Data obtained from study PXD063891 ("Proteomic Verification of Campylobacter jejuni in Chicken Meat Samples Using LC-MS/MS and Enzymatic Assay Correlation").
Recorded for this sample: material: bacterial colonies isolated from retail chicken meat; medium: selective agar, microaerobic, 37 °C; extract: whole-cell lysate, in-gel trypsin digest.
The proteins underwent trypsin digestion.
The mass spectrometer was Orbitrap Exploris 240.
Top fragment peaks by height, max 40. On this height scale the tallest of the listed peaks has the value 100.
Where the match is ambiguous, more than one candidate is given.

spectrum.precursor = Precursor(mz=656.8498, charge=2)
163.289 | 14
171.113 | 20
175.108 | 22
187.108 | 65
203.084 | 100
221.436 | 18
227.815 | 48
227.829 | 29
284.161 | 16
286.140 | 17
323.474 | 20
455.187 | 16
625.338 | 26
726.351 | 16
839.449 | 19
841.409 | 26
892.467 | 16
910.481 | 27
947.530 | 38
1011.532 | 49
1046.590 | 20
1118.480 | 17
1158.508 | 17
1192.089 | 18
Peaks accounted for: a2 at 175.108, b3-H2O at 284.161, y5 at 726.351, y6 at 839.449, y7-H2O at 892.467, y7 at 910.481, y8-CH4SO at 947.530, y8 at 1011.532
Peptide candidates:
* TTVTAIEM[Oxidation]FRK | very likely
Precursor error: -0.5 ppm
Intensity explained: 30%
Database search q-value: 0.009
Neutral mass: 1311.685 Da